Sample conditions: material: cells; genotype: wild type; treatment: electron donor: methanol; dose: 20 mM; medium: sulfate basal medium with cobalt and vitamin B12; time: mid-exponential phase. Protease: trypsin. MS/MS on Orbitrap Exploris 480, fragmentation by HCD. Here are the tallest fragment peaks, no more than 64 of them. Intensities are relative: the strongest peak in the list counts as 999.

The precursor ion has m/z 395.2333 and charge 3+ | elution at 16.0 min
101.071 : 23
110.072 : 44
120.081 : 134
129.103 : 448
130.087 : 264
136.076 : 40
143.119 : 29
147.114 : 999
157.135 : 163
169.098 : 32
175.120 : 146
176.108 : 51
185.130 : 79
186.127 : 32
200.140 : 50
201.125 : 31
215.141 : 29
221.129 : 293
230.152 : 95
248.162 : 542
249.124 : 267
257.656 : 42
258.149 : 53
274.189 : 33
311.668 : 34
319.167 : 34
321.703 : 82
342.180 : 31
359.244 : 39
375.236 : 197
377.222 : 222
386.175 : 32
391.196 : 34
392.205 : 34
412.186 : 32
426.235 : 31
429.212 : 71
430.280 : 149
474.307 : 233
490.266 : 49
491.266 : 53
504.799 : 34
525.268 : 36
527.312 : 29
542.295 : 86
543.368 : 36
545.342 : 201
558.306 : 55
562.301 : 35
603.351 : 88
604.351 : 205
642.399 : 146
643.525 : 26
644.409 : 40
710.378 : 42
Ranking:
1. GKENLPAVTVR (prob. 99%)
Theoretical neutral mass: 1182.6721 Da
Mass error: +5.1 ppm
Matched intensity: 23%
Backbone bonds with an ion: 8 of 10
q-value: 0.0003
Measured neutral mass: 1182.678 Da
Stretches of unproven order: G1-K2, E3-N4
Ions assigned: y4 474.307, y5 545.342, y3 375.236, y1 175.120, y6 642.399, b5 542.295, y6 2+ 321.703, b4 429.212, y9-NH3 2+ 491.266, b7 710.378, b5-NH3 525.268, b6-NH3 2+ 311.668, y2 274.189, b2-NH3 169.098, b4-NH3 412.186, b2 186.127